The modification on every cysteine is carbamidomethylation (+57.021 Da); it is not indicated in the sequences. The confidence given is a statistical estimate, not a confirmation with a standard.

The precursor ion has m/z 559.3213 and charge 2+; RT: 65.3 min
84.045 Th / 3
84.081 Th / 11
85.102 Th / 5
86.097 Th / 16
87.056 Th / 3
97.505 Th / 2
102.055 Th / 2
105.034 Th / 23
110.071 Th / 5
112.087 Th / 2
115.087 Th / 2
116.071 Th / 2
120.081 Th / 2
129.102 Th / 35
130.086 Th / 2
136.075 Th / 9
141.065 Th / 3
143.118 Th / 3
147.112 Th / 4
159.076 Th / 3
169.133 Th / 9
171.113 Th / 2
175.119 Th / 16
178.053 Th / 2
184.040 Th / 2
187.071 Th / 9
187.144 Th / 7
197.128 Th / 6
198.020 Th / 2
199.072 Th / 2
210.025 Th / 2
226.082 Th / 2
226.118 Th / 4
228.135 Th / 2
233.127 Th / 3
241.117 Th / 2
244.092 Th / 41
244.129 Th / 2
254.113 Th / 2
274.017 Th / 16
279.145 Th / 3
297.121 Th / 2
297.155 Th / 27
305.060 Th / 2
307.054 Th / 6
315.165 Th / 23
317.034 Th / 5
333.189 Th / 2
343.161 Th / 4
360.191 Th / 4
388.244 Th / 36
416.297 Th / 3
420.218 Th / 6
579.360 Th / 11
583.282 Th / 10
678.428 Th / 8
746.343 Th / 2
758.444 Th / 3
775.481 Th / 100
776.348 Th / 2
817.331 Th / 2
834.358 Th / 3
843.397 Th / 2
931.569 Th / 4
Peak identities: 175.12 y1 +R; 416.30 y3 +LK; 579.36 y4 +Y; 678.43 y5 +V; 775.48 y6 +P; 388.24 y6++; 931.57 y8 +GV; 187.07 b2 +AD; 244.09 b3 +G; 343.16 b4 +V; 226.08 b3-H2O; 159.08 a2; 315.17 a4; 169.13 int VP-CO; 197.13 int VP; 360.19 int PVY; 84.08 imm K-NH3; 86.10 imm L/I; 112.09 imm R-NH3; 136.08 imm Y
Putative IDs:
1. ADGVPVYLKR - 0.99
Elemental formula: C51H84N14O14; Calculated monoisotopic mass: 1116.6291 Da; Matched intensity: 59%; Protein's organism: Homo sapiens
Another precursor seems to contribute: KFEEEGNPYYSSAR/3 at m/z 559.59, with 333.19 y3; 420.22 y4; 583.28 y5; 746.34 y6; 834.36 b7; 843.40 y7

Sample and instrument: Species in the dataset: Homo sapiens and Mus musculus. Digestion enzyme: trypsin. For these measurements the instrument was Q Exactive.